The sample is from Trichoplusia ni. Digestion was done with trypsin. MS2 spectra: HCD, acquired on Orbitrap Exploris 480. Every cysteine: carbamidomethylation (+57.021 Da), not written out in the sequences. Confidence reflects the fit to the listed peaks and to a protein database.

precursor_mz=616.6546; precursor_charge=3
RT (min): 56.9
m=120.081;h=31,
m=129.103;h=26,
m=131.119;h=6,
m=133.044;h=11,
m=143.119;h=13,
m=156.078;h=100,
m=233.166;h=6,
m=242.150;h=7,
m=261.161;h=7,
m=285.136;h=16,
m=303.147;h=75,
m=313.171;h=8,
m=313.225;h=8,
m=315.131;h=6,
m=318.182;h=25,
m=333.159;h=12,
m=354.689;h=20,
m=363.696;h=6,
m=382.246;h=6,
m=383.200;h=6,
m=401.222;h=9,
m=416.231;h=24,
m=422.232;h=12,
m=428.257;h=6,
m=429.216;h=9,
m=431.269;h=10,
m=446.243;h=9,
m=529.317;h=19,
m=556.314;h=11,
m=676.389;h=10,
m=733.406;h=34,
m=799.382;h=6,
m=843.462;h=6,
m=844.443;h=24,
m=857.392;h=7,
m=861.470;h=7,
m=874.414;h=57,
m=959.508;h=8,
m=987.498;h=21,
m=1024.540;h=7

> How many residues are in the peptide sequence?
Residue count: 16.

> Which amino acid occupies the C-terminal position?
Residue: histidine (H).

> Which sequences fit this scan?
KLADQCTGLQGFLIFH [almost certain, 99%]

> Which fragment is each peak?
156.078 y1; 303.147 y2; 874.414 b8; 733.406 y6; 120.081 Imm-F; 318.182 int. GFL; 844.443 y7-NH3; 416.231 y3; 987.498 b9; 529.317 y4; 285.136 y2-H2O; 333.159 int. QGF; 133.044 Imm-C(cam); 556.314 b5; 431.269 int. GFLI; 676.389 y5; 446.243 int. LQGF; 313.225 b3; 959.508 a9; 261.161 int. FL; 857.392 b8-NH3; 861.470 y7; 242.150 int. LQ; 428.257 b4; 315.131 int. ADQ; 799.382 b7-H2O; 233.166 int. FL-CO

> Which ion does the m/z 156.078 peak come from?
You are looking at y1 at m/z 156.078, which corresponds to the last residue (H), charge 1+.

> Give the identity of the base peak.
m/z 156.078, ion y1, the last residue (H), charge 1+.

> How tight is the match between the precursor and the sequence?
Calc. m/z 616.6539, error +1.1 ppm.